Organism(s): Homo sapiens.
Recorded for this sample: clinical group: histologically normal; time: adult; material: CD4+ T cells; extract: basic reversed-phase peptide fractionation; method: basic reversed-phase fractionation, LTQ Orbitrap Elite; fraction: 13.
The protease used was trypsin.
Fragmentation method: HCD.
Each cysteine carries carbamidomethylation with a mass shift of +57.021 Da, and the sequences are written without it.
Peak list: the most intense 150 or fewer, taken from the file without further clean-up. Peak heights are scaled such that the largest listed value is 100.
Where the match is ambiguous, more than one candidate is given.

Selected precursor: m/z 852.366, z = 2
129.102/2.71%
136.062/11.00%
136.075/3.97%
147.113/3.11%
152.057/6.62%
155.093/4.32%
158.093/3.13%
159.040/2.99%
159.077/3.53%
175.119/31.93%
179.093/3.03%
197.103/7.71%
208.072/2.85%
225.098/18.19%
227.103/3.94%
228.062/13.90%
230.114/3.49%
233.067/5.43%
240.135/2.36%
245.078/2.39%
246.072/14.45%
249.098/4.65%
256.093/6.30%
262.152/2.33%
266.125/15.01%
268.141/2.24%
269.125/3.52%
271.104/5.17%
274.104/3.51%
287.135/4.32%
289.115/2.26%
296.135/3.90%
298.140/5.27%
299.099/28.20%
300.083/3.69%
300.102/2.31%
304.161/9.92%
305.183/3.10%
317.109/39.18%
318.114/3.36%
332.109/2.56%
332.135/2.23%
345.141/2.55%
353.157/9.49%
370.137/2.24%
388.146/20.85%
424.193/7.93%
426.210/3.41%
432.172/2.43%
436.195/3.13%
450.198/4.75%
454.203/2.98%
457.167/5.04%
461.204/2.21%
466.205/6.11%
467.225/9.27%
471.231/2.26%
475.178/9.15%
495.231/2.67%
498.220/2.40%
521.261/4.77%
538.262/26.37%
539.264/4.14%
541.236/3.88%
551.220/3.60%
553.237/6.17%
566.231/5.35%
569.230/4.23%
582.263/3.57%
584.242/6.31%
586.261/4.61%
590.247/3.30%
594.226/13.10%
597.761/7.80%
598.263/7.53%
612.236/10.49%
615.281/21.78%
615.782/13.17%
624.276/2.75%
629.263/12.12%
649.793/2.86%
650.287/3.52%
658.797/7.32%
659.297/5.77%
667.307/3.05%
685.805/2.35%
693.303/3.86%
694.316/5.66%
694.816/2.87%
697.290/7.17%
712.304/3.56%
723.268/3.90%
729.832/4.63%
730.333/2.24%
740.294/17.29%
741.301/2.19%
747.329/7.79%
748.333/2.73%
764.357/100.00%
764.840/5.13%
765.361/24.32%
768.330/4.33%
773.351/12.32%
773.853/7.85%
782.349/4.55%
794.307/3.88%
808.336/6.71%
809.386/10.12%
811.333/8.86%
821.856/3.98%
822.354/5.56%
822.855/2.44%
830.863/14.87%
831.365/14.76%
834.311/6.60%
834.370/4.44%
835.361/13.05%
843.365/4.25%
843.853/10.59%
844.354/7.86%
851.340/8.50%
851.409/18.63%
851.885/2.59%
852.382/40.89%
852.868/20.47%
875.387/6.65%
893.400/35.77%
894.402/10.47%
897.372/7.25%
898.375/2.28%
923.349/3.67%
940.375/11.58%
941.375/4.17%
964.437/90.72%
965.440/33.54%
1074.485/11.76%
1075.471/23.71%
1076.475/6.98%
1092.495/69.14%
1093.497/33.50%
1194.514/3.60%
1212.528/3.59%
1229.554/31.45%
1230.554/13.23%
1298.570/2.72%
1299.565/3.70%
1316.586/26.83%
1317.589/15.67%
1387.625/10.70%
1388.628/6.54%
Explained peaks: 764.357 is y6 | 964.437 is y8 | 1092.495 is y9 | 317.109 is b3 | 893.400 is y7 | 965.440 is y8 iso1 | 1093.497 is y9 iso1 | 175.119 is y1 | 1229.554 is y10 | 299.099 is b3-H2O | 1316.586 is y11 | 538.262 is y4 | 765.361 is y6 iso1 | 1075.471 is y9-NH3 | 615.281 is y10²⁺ | 388.146 is b4 | 225.098 is internal-SH | 740.294 is b7 | 1317.589 is y11 iso1 | 266.125 is internal-HQ | 246.072 is b2 | 228.062 is b2-H2O | 1230.554 is y10 iso1 | 615.782 is y10²⁺ iso1 | 594.226 is b6-H2O | 773.351 is y14²⁺ | 1074.485 is y9-H2O | 940.375 is b9 | 1387.625 is y12 | 843.853 is parent-NH3²⁺ | 612.236 is b6 | 894.402 is y7 iso1 | 304.161 is y2 | 353.157 is internal-SHQ | 467.225 is y3 | 475.178 is b5 | 811.333 is b8 | 424.193 is internal-ASHQ | 844.354 is parent-NH3²⁺ iso1 | 773.853 is y14²⁺ iso1 | 747.329 is y6-NH3 | 197.103 is internal-SH-CO | 658.797 is y11²⁺ | 1076.475 is y9-NH3 iso1 | 875.387 is y7-H2O | 1388.628 is y12 iso1 | 584.242 is a6 | 466.205 is internal-HQAE | 659.297 is y11²⁺ iso1 | 694.316 is y12²⁺ | 298.140 is internal-AEP | 764.840 is y14-NH3²⁺ | 457.167 is b5-H2O | 450.198 is y3-NH3 | 729.832 is y13²⁺ | 287.135 is y2-NH3 | 843.365 is parent-H2O²⁺ | 941.375 is b9 iso1 | 539.264 is y4 iso1 | 136.075 is imm. Y | 227.103 is internal-EP | 296.135 is internal-ASH | 723.268 is b7-NH3 | 794.307 is b8-NH3 | 1299.565 is y11-NH3 | 923.349 is b9-NH3 | 1212.528 is y10-NH3 | 712.304 is a7 | 159.077 is internal-SA | 230.114 is internal-SAA | 318.114 is b3 iso1 | 590.247 is internal-PEAYE | 158.093 is y1-NH3 | 667.307 is y5 | 159.040 is b1 | 694.816 is y12²⁺ iso1 | 649.793 is y11-H2O²⁺ | 748.333 is y6-NH3 iso1 | 1298.570 is y11-H2O | 685.805 is y12-NH3²⁺ | 300.102 is b3-H2O iso1 | 289.115 is a3 | 370.137 is b4-H2O | 730.333 is y13²⁺ iso1 | 461.204 is internal-PEAY | 741.301 is b7 iso1
Call: (+43.01)-DSAASHQAEPEAYER, confident, 99%
Modifications: carbamylation on the N-terminus; Chemical formula: C69H102N22O29; Cleavages seen: 14 of 14; Organism: Homo sapiens; Order not shown by the fragments: none